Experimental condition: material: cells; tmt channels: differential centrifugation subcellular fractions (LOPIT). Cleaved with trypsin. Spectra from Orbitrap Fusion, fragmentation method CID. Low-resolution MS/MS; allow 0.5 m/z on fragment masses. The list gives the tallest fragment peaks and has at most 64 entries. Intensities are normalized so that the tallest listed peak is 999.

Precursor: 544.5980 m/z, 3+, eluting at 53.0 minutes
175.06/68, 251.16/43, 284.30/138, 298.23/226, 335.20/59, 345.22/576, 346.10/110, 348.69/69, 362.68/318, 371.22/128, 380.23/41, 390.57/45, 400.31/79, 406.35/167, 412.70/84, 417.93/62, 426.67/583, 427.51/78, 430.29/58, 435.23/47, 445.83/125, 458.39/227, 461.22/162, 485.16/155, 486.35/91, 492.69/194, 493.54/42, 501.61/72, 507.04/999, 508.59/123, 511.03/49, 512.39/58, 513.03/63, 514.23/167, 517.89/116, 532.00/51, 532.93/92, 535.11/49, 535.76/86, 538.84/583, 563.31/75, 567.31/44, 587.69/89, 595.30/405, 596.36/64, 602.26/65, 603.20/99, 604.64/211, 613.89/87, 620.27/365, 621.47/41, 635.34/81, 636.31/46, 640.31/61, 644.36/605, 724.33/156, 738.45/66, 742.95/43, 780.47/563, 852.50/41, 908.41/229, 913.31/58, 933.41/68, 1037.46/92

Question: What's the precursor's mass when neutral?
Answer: The value is 1630.772 Da, the product of (m/z − 1.00728) and 3.

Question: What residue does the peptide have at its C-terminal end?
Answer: R = arginine.

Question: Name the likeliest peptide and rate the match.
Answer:
  [TMT6plex]-DIHEQC[Carbamidomethyl]LTAC[Carbamidomethyl]R - 99%

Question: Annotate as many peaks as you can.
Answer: y(1) 175.06 | b(3)++ 298.23 | y(2) 335.20 | b(1) 345.22 | b(4)++ 362.68 | y(3) 406.35 | b(5)++ 426.67 | a(2) 430.29 | y(7)-H2O++ 445.83 | b(2) 458.39 | y(4) or b(6)++ 507.04 | parent-H2O+++ 538.84 | b(7)++ 563.31 | a(3) 567.31 | y(9)++ 587.69 | b(3) 595.30 | b(3) 13C 596.36 | b(8)++ 613.89 | y(5) 620.27 | y(5) 13C 621.47 | y(10)-H2O++ 635.34 | y(10)++ 644.36 | b(4) 724.33 | y(6) 780.47 | b(5) 852.50 | y(7) 908.41 | y(8) 1037.46

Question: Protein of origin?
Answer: Glutamate dehydrogenase (PAPYR_7442, A0ABQ8UCY7), residues 407 to 417.